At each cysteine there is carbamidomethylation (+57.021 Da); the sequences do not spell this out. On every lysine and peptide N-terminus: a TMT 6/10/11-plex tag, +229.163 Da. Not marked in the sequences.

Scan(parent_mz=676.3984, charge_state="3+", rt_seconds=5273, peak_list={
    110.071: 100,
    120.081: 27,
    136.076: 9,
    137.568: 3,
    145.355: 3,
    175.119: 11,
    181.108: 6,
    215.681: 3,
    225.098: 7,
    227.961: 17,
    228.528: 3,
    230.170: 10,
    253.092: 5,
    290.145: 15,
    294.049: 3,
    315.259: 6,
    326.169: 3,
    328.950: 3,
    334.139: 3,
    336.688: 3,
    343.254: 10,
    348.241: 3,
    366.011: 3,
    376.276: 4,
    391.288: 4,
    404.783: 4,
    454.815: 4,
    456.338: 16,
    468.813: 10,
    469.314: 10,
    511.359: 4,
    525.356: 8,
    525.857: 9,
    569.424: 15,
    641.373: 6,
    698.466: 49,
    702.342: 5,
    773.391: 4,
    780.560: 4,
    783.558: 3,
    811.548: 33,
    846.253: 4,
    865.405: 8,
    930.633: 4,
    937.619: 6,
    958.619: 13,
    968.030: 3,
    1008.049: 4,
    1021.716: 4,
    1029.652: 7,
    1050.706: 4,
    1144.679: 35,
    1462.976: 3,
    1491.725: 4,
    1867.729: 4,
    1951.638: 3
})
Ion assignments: 175.12 (y1+ +R) | 290.15 (y2+ +D) | 702.34 (y6+) | 865.41 (y7+ +Y) | 348.24 (b4++) | 404.78 (b5++ +L) | 468.81 (b6++ +Q) | 525.36 (b7++ +L) | 136.08 (imm(Y)) | 230.17 (tag ion) | 469.31 (b6++ M+1) | 525.86 (b7++ M+1)
Top candidate: RPLVLQLIYSPLDDR [very likely]
Mods: only the fixed ones
Formula: C90[13C]4H156N23[15N]O25
Theoretical neutral mass: 2026.1778 Da
Precursor error: -2.2 ppm
Share of listed intensity explained: 18%
Bond coverage: 8 of 14
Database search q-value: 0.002
Order not shown by the fragments: R1-V4, S10-D13

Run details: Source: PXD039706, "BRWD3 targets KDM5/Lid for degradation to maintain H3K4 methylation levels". The sample originates from Drosophila melanogaster. Conditions of this sample: material: embryos; time: 18-24 h after egg laying; extract: anti-HA immunoprecipitation; mixed conditions: BRWD3-HA IP and Oregon-R control IP, 3 replicates each. Proteins were proteolysed with trypsin. Setup: Orbitrap Fusion, HCD.